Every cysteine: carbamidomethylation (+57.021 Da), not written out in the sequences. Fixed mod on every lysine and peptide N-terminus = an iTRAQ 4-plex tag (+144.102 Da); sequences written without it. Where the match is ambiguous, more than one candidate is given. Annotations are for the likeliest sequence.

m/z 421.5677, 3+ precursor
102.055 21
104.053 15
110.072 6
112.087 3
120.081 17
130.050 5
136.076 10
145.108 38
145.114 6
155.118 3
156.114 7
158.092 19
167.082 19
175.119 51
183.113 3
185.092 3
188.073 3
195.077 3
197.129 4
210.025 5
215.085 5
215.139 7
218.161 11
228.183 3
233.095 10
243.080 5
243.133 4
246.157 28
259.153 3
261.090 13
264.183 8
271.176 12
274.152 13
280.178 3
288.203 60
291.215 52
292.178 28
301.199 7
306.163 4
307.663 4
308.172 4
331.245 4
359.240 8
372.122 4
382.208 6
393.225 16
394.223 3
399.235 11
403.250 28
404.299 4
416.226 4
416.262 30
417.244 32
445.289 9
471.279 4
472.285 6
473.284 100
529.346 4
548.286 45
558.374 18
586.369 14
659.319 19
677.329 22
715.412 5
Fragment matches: imm. E at 102.055, imm. M at 104.053, imm. R-NH3 at 112.087, whole tag at 145.108, y(1)-NH3+ at 158.092, y(1)+ at 175.119, int LE-CO at 215.139, a(1)+ at 218.161, int EM-CO at 233.095, int EM-H2O at 243.080, int LE at 243.133, b(1)+ at 246.157, int EM at 261.090, y(2)-NH3+ at 271.176, y(2)+ at 288.203, a(2)+ at 331.245, b(2)+ at 359.240, y(3)-H2O+ at 399.235, b(3)+ at 416.262, y(3)+ at 417.244, a(4)+ at 445.289, b(4)+ at 473.284, y(4)+ at 548.286, a(5)+ at 558.374, b(5)+ at 586.369, y(5)-H2O+ at 659.319, y(5)+ at 677.329, b(6)+ at 715.412
Ranked matches:
1. TLGGLEMELR (prob. 99%)
Modifications: only the fixed ones
Elemental formula: C51[13C]3H95N14[15N]O17S
Intensity explained: 67%
Cleavages seen: 9 of 9
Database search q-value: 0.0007
Protein's organism: Mus musculus
Residues whose order the peaks leave open: none

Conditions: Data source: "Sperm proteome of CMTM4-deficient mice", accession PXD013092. This sample is of Mus musculus origin. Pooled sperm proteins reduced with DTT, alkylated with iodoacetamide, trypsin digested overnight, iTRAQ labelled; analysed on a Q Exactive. Conditions of this sample: material: sperm; itraq mix: Cmtm4 knockout and wild type. Proteolysis: trypsin. For these measurements the instrument was Q Exactive.